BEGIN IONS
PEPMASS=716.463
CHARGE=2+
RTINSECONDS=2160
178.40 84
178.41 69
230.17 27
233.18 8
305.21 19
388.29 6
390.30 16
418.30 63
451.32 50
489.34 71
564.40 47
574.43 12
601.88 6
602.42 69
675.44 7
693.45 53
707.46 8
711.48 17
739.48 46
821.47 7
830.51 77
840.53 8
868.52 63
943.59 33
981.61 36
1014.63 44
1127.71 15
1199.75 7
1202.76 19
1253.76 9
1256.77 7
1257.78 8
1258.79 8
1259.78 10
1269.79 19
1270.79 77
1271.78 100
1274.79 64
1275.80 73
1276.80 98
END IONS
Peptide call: [+304.2071]-LALHELK[+304.2071]
Confidence in the match: 0.99
Mods: a TMTpro tag on the N-terminus and a TMTpro tag on K7; Theoretical neutral mass: 1430.9106 Da; Explained intensity: 51%; Bond coverage: 6 of 6; Source protein: GTP:AMP phosphotransferase AK3, mitochondrial (AK3, Q9UIJ7); Position in protein: 74-80; Precursor neutral mass: 1430.911 Da; Residues whose order the peaks leave open: none
Explained peaks:
mz,ion
305.21,cleaved tag
390.30,a(1)
418.30,b(1)
451.32,y(1)
489.34,b(2)
564.40,y(2)
574.43,a(3)
602.42,b(3)
675.44,y(3)-H2O
693.45,y(3)
707.46,parent-H2O²⁺
711.48,a(4)
739.48,b(4)
830.51,y(4)
840.53,a(5)
868.52,b(5)
943.59,y(5)
981.61,b(6)
1014.63,y(6)

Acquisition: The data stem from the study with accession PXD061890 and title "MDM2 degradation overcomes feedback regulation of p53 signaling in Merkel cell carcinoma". Taxonomy: Homo sapiens. The proteins had been digested by trypsin. Which instrument and fragmentation? Orbitrap Fusion Lumos and HCD.